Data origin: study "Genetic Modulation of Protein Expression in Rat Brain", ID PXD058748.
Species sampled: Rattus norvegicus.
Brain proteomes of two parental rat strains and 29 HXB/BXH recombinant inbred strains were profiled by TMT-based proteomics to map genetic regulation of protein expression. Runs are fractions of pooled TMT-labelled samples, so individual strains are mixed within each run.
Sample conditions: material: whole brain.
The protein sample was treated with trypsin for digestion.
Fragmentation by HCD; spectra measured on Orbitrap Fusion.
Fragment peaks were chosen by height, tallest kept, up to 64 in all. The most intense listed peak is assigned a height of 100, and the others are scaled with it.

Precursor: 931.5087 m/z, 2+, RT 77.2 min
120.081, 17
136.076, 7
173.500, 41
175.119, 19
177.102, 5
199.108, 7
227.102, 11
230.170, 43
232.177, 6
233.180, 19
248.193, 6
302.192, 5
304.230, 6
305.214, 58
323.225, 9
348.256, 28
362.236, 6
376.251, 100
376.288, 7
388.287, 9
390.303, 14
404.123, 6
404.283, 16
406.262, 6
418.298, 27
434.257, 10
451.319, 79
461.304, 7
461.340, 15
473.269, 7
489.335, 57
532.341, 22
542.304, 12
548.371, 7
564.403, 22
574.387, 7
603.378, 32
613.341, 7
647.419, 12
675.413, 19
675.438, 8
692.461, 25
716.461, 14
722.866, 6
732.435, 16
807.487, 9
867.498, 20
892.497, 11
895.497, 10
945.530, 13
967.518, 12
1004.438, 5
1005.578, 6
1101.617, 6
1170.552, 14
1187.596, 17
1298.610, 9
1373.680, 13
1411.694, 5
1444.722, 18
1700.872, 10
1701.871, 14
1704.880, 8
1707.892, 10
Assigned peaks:
* 451.319 = y1 +K(tmtpro)
* 564.403 = y2 +L
* 692.461 = y3 +Q
* 807.487 = y4 +D
* 967.518 = y5 +C(cam)
* 1187.596 = y7 +GY
* 1373.680 = y8 +W
* 376.251 = b1 +(tmtpro)-A
* 489.335 = b2 +I
* 675.413 = b3 +W
* 732.435 = b4 +G
* 895.497 = b5 +Y
* 1170.552 = b7 +C(cam)D
* 1298.610 = b8 +Q
* 1411.694 = b9 +L
* 675.438 = y3-17
* 348.256 = a1
* 461.340 = a2
* 647.419 = a3
* 867.498 = a5
* 404.123 = internal C(cam)DQ
* 136.076 = imm. Y
* 305.214 = tag ion
Call: (tmtpro)-AIWGYC(cam)DQLK(tmtpro) 99%
Modifications: a TMTpro tag on the N-terminus, carbamidomethylation on C6 and a TMTpro tag on K10
Molecular formula: C73[13C]14H134N16[15N]4O22S
Calculated mass: 1861.0053 Da
Precursor mass error: -1.3 ppm
Matched intensity: 52%
Backbone bonds with an ion: 9 of 9
Protein match: Importin 9 (Ipo9, D4A857)